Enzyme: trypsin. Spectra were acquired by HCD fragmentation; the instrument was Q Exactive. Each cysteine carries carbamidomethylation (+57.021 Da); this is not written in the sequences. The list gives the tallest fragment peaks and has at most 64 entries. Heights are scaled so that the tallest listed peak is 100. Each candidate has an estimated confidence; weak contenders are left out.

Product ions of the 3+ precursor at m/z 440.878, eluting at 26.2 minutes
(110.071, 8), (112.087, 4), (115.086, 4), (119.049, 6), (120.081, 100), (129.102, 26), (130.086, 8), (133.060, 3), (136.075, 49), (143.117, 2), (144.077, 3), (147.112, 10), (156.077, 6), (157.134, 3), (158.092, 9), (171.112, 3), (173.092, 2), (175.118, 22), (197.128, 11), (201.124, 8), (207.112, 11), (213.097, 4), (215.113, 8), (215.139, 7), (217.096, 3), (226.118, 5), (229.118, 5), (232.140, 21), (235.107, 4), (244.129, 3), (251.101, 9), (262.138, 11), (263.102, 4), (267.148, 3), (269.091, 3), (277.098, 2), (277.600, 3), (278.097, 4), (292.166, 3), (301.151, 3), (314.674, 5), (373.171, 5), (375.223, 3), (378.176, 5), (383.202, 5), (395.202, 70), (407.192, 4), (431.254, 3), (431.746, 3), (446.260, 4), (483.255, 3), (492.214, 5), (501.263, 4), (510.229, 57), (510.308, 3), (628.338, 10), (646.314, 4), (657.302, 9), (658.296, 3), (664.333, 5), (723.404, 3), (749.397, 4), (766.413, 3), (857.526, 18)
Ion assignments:
* 112.087 = immonium R-NH3
* 120.081 = immonium F
* 136.075 = immonium Y
* 143.117 = int(LG-CO)
* 158.092 = y1-NH3
* 171.112 = int(LG)
* 175.118 = y1
* 201.124 = int(DL-CO)
* 207.112 = int(SF-CO)
* 215.113 = y2-NH3
* 217.096 = int(SF-H2O)
* 229.118 = int(DL)
* 232.140 = y2
* 235.107 = int(SF)
* 244.129 = int(KD)
* 263.102 = int(FD)
* 292.166 = b2
* 373.171 = int(DLGS)
* 378.176 = y3-NH3
* 395.202 = y3
* 407.192 = b3
* 492.214 = y4-H2O
* 510.229 = y4
* 646.314 = b6-H2O
* 657.302 = y5
* 664.333 = b6
Putative peptide: YKDLGSFDYGR
Certainty: tentative, 50%
Could also be: YKDIGSFDYGR - tentative, 50%
Leucine and isoleucine cannot be told apart here.
Measured neutral mass: 1319.612 Da